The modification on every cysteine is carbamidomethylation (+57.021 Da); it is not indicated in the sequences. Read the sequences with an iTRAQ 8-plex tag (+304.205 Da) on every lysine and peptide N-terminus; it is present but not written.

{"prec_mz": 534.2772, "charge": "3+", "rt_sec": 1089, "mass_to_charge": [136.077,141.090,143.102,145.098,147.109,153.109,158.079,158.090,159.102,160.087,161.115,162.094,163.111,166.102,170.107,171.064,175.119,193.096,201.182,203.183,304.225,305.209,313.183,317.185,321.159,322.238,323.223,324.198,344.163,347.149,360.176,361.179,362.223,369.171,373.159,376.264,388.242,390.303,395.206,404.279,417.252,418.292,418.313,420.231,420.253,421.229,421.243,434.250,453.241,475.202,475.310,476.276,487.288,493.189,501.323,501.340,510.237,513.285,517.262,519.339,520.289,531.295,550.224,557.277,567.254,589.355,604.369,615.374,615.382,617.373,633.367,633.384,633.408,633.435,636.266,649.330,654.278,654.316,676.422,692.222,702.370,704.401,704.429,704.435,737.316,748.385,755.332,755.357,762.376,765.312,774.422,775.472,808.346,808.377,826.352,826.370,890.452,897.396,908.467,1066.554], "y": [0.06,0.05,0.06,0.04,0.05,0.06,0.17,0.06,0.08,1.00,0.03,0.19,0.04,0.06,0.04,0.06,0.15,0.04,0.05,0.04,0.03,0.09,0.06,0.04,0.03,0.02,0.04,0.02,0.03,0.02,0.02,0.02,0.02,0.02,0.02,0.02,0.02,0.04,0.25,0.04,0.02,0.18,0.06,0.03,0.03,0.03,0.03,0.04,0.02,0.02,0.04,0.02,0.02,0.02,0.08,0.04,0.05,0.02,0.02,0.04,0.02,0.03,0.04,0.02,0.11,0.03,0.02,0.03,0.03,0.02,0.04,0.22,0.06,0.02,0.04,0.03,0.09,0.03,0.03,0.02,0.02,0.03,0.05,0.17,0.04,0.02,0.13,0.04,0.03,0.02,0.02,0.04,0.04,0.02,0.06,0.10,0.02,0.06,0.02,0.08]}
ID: LTNAAATSGDGYR - 99%
Formula: C60[13C]7H109N20[15N]O24 | Calculated monoisotopic mass: 1599.8160 Da | Error: -3.9 ppm | Share of listed intensity explained: 32% | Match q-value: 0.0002 | Observed mass: 1599.810 Da | Order not shown by the fragments: G11-Y12
Fragment ions:
| m/z | ion |
|---|---|
| 175.119 | y1 |
| 395.206 | y3 |
| 510.237 | y4 |
| 567.254 | y5 |
| 654.278 | y6 |
| 755.332 | y7 |
| 826.370 | y8 |
| 897.396 | y9 |
| 418.292 | b1 |
| 519.339 | b2 |
| 633.384 | b3 |
| 704.429 | b4 |
| 775.472 | b5 |
| 158.090 | y1-NH3 |
| 321.159 | y2-NH3 |
| 550.224 | y5-NH3 |
| 636.266 | y6-H2O |
| 737.316 | y7-H2O |
| 369.171 | y7-H2O²⁺ |
| 808.346 | y8-H2O |
| 501.340 | b2-H2O |
| 615.374 | b3-H2O |
| 390.303 | a1 |
| 136.077 | imm(Y) |

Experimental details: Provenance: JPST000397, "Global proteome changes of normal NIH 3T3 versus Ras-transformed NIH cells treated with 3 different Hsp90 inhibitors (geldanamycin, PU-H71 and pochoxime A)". The sample was prepared from Mus musculus. The sample: material: cultured fibroblast cells; time: 24 h treatment; medium: DMEM with 10% fetal bovine serum; mixed in run: normal NIH-3T3 and Ras-transformed NIH-3T3 cells treated with vehicle (DMSO), geldanamycin, PU-H71 or pochoxime A. Protein digestion was performed with trypsin. The peptides were measured on TripleTOF 5600.